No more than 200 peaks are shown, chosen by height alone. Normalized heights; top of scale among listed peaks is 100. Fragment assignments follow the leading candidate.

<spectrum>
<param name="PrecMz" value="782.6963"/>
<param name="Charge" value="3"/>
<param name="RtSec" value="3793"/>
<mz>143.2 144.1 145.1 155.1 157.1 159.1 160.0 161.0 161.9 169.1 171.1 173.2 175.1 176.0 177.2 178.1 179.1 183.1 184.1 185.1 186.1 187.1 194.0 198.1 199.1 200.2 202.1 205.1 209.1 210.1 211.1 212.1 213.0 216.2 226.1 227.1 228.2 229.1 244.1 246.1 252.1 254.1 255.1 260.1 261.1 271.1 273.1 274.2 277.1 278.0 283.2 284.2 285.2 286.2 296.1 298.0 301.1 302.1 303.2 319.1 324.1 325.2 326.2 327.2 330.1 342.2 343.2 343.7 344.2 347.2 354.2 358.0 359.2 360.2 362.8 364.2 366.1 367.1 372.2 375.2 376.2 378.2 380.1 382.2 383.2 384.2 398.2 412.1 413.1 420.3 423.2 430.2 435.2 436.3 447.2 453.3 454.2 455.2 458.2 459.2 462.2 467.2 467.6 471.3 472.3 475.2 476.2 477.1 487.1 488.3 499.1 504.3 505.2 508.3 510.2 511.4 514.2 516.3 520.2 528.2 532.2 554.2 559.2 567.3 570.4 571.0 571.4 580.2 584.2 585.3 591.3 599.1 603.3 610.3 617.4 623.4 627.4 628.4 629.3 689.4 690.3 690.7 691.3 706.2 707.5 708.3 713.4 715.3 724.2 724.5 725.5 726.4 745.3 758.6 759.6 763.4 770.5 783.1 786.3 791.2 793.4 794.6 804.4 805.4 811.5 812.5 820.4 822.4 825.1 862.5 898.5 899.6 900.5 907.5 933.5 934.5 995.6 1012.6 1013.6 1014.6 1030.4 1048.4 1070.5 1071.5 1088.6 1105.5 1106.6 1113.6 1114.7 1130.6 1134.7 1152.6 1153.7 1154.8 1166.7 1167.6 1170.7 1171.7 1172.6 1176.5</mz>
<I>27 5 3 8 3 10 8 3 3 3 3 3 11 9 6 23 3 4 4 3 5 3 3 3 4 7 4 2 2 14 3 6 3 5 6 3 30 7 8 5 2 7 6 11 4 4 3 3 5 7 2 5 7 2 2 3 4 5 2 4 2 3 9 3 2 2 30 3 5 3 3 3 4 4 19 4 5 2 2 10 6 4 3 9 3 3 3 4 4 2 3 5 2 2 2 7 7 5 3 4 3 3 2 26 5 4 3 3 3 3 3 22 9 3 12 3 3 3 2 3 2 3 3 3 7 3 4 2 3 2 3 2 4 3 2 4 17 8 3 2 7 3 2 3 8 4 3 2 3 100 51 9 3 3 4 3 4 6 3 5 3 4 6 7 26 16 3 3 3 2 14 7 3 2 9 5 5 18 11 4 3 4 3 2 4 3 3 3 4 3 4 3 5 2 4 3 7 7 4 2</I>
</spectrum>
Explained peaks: a1 = 143.2; immonium W = 159.1; b1 = 171.1; y1 = 175.1; b2-H2O = 210.1; b2 = 228.2; y3-NH3 = 326.2; y3 = 343.2; y7++ = 362.8; b3 = 375.2; y4 = 471.3; y4 isotope = 472.3; b4 = 504.3; b4 isotope = 505.2; y5 = 570.4; y6 = 627.4; y6 isotope = 628.4; b5 = 690.3; y15++ or y7-NH3 = 707.5; y7 = 724.5; y7 isotope = 725.5; b6 = 804.4; y8 = 811.5; y8 isotope = 812.5; y9 = 898.5; y9 isotope = 899.6; b7 = 933.5; b7 isotope = 934.5; y10 = 1012.6; y10 isotope = 1013.6; b8 = 1048.4; b9 = 1105.5; y11 = 1113.6; y12 = 1170.7; b10 = 1176.5
Putative peptide: (cam)-IGFEWNEDGAGTNSSPGVQPAR
Match probability: 75%
Measured neutral mass: 2345.067 Da

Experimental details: The digest was prepared with trypsin. Fragmented using HCD. Expect fragment mass errors of up to 0.5 m/z.